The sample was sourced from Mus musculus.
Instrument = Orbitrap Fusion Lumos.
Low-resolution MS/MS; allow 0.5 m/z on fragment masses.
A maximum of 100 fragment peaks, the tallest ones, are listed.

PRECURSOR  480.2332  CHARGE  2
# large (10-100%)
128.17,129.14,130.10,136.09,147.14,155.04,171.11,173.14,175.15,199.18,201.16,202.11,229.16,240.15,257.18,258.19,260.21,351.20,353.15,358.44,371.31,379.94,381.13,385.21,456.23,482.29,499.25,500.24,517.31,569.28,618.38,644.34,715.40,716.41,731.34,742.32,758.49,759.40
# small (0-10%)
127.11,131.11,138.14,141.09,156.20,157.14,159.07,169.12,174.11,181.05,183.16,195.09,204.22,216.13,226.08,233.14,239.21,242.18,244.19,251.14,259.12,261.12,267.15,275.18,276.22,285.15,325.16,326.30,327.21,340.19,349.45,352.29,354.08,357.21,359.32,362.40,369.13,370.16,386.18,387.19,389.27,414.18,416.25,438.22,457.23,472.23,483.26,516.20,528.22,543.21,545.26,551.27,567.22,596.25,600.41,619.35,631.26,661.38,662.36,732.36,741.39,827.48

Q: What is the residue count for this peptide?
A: 8 residues in total.

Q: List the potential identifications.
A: EAGLKFS[Phospho]K
Match probability: 99%

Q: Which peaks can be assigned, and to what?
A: y1-H2O 129.14 | y1 147.14 | a2 173.14 | b2-H2O 183.16 | b2 201.16 | y2-H3PO4 216.13 | b3-H2O 240.15 | b3 258.19 | b4-H2O 353.15 | b7-H3PO4^2+ 358.44 | b4 371.31 | b5-NH3 482.29 | b5-NH3 isotope 483.26 | b5 499.25 | y6-H3PO4 661.38 | b7-H3PO4 715.40 | b7-H3PO4 isotope 716.41 | y6-H2O 741.39 | y6 759.40

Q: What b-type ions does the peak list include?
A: b2, b3, b4 and b5.